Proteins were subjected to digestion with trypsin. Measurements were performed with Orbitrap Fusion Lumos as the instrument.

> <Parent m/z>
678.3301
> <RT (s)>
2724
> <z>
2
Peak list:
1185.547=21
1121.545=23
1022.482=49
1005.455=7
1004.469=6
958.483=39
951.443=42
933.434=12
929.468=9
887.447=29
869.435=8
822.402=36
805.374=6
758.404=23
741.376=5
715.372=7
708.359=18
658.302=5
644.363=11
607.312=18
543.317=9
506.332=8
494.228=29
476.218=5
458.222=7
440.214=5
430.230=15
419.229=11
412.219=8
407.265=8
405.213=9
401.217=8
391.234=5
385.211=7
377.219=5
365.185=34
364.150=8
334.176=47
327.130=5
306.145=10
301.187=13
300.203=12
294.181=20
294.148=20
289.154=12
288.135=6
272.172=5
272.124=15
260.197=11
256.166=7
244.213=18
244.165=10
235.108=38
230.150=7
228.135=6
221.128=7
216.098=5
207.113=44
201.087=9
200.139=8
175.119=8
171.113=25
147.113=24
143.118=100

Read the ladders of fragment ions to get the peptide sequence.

The uncharged mass of the precursor at m/z 678.3301 (2+) is 1354.646 Da.

y series | from C-terminus | start H2O + H+ (19.018):
y1 147.113: +128.095 = K
y2 294.148: +147.035 = M(+15.99)
y3 365.185: +71.037 = A
y4 494.228: +129.043 = E
y5 607.312: +113.084 = L/I
y6 708.359: +101.047 = T
y7 822.402: +114.043 = N
y8 951.443: +129.041 = E
y9 1022.482: +71.039 = A
y10 1185.547: +163.065 = Y
Last y -> MH+ (whole peptide): 170.11 = possibly A + V, or G + L/I (order not shown)

Reading from the N-terminal end, the b series starts at a proton (1.007):
b2 171.113: +170.106 = possibly A + V, or G + L/I (order not shown)
b3 334.176: +163.063 = Y
b4 405.213: +71.037 = A

Partial sequence: <170.106>YAENTLEAM[+15.9949]K. L is written for L/I.

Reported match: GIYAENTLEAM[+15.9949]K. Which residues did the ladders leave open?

170.106 Da is GI, whose residues add up to 170.106.
Whole peptide: calculated 1354.644 Da, measured 1354.646.

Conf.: 99%
Peak assignments:
143.118	a2
1022.482	y9
334.176	b3
207.113	YA-CO internal
951.443	y8
958.483	y9-CH4SO
235.108	YA internal
822.402	y7
365.185	y3
887.447	y8-CH4SO
494.228	y4
171.113	b2
147.113	y1
758.404	y7-CH4SO
1121.545	y10-CH4SO
1185.547	y10
294.148	y2
708.359	y6
607.312	y5
430.230	y4-CH4SO
301.187	y3-CH4SO
933.434	y8-H2O
644.363	y6-CH4SO
201.087	AE internal
543.317	y5-CH4SO
405.213	b4
364.150	YAE internal
458.222	ENTL internal
230.150	y2-CH4SO
1005.455	y9-NH3
805.374	y7-NH3
1004.469	y9-H2O
377.219	a4
476.218	y4-H2O
216.098	NT internal